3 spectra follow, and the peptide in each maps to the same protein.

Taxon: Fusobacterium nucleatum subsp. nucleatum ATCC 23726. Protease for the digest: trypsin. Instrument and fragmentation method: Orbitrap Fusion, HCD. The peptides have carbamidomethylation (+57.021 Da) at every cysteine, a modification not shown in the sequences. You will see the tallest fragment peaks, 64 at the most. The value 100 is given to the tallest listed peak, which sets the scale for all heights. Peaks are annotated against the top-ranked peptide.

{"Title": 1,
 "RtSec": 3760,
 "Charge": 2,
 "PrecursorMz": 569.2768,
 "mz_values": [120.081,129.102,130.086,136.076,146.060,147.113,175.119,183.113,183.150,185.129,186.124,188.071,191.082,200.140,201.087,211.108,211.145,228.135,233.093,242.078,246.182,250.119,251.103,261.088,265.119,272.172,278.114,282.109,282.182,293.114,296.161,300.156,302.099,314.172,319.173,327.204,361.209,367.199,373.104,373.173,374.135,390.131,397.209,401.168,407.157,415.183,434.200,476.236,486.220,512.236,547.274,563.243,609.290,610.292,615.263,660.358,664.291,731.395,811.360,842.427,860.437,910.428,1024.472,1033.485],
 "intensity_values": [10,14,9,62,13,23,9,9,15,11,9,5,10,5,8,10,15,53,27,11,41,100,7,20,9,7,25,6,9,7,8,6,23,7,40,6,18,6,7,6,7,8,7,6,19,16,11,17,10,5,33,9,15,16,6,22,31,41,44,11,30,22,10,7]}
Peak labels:
- y1-H2O, 129.102
- y1-NH3, 130.086
- imm Y, 136.076
- y1, 147.113
- int. AL, 185.129
- int. EA, 201.087
- y2, 246.182
- a2, 250.119
- b2-NH3, 261.088
- int. YE-CO, 265.119
- b2, 278.114
- int. YE, 293.114
- int. EAL-H2O, 296.161
- int. LAD, 300.156
- int. ADD, 302.099
- int. EAL, 314.172
- y3, 361.209
- b3-NH3, 390.131
- int. ADDV, 401.168
- b3, 407.157
- int. LADD, 415.183
- y4, 476.236
- y5, 547.274
- y6, 660.358
- y7, 731.395
- y8-H2O, 842.427
- y8, 860.437
Suggested sequence: NYEALADDVK (near certain)
Further peaks fit a co-eluting peptide: INVFTEDGSR/2 at m/z 569.28, with y1 175.119, b2 228.135, y3 319.173, b3 327.204, y4 434.200, y5 563.243, y6 664.291, y7 811.360, y8 910.428, y9 1024.472

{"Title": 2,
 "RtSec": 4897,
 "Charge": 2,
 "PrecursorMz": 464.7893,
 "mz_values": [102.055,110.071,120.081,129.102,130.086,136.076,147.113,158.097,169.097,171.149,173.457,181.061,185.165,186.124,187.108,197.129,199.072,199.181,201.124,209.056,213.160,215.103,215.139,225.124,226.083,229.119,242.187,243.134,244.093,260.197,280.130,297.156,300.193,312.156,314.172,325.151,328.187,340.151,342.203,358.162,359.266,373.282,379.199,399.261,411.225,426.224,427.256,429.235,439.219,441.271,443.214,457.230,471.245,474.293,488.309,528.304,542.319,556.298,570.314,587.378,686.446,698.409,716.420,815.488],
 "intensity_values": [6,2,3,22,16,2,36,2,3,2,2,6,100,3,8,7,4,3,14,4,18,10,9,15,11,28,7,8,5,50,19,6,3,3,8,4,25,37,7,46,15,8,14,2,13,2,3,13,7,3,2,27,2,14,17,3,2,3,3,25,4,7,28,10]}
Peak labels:
- imm E, 102.055
- y1-H2O, 129.102
- y1-NH3, 130.086
- y1, 147.113
- a2, 185.165
- int. DV-CO, 187.108
- int. VE-CO, 201.124
- b2, 213.160
- int. DV, 215.103
- int. EL-CO, 215.139
- int. EL-H2O, 225.124
- int. VE, 229.119
- y2-H2O, 242.187
- int. EL, 243.134
- y2, 260.197
- int. LDV, 328.187
- int. ELD-H2O, 340.151
- b3, 342.203
- int. ELD, 358.162
- y3, 359.266
- int. LDVL, 441.271
- int. VELD, 457.230
- y4, 474.293
- a5, 542.319
- b5, 570.314
- y5, 587.378
- y6-H2O, 698.409
- y6, 716.420
- y7, 815.488
Suggested sequence: LVELDVLK (near certain)

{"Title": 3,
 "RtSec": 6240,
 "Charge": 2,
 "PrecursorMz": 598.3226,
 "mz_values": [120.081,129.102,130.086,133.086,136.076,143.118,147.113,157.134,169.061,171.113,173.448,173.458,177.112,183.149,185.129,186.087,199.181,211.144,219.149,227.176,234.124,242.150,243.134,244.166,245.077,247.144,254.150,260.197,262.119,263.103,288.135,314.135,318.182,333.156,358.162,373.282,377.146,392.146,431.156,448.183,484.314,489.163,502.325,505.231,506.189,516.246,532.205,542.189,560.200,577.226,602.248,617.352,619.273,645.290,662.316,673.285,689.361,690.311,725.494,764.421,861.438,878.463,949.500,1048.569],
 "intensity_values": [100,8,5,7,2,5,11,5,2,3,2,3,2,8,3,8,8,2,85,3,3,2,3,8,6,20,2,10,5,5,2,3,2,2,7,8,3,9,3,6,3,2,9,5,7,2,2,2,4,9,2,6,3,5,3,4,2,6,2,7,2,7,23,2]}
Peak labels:
- imm F, 120.081
- y1-H2O, 129.102
- y1-NH3, 130.086
- int. VA-CO, 143.118
- y1, 147.113
- int. VA, 171.113
- int. AN, 186.087
- int. LL-CO, 199.181
- a2, 219.149
- int. LL, 227.176
- int. NF-CO, 234.124
- int. EL, 243.134
- int. DE, 245.077
- b2, 247.144
- y2, 260.197
- int. NF, 262.119
- int. FD, 263.103
- b3, 318.182
- int. ANF, 333.156
- int. DEL, 358.162
- y3, 373.282
- int. NFD, 377.146
- int. FDE, 392.146
- int. ANFD, 448.183
- y4-H2O, 484.314
- y4, 502.325
- int. FDEL, 505.231
- int. NFDE, 506.189
- y5, 617.352
- y6, 764.421
- y7-NH3, 861.438
- y7, 878.463
- y8, 949.500
- y9, 1048.569
Suggested sequence: FVANFDELLK (near certain)

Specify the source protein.
Formiminotransferase-cyclodeaminase (HMPREF0397_0587, D5RBK2).

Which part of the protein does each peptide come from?
LVELDVLK (3-10), NYEALADDVK (51-60), FVANFDELLK (63-72).

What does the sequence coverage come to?
Together they cover 28 out of 212 residues (13%).